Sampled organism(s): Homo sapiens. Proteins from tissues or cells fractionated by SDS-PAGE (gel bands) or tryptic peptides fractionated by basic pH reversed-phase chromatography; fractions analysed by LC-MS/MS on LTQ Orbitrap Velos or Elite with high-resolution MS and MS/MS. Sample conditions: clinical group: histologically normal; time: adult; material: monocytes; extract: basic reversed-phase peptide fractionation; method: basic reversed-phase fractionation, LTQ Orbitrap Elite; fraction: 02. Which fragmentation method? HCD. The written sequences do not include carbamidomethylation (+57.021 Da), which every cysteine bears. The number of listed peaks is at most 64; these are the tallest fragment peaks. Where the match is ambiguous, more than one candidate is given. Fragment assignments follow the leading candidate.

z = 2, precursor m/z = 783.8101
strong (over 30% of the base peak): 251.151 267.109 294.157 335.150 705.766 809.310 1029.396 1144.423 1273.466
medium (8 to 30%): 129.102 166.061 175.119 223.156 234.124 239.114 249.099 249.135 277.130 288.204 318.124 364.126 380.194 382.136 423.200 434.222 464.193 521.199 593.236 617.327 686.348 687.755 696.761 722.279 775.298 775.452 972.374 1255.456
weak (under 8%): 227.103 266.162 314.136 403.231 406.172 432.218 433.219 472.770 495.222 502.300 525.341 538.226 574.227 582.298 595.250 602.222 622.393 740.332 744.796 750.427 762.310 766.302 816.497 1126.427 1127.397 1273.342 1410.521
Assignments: 175.12 y_1, 335.15 y_2, 464.19 y_3, 593.24 y_4, 722.28 y_5, 809.31 y_6, 972.37 y_7, 1029.40 y_8, 1144.42 y_9, 1273.47 y_10, 1410.52 y_11, 705.77 y_11²⁺, 294.16 b_2, 423.20 b_3, 538.23 b_4, 595.25 b_5, 696.76 b_11²⁺, 318.12 y_2-NH3, 1127.40 y_9-NH3, 1255.46 y_10-H2O, 687.76 b_11-H2O²⁺, 129.10 a_1, 266.16 a_2, 775.30 parent-NH3²⁺, 239.11 HE-CO internal, 249.10 HE-H2O internal, 267.11 HE internal, 364.13 HED-H2O internal, 382.14 HED internal
Proposed peptide: [+43.0058]-IHEDGYSEEECR
P(correct): 99%
Also possible: nothing close
Chemical formula: C62H91N19O27S | Monoisotopic mass: 1565.6053 Da | Share of listed intensity explained: 67% | Bonds covered: 11 of 11 | From protein: Guanine nucleotide-binding protein G(i) subunit alpha-2 (GNAI2, P04899) | Protein positions: 56-67 | Taxon: Homo sapiens | Order taken from the database: none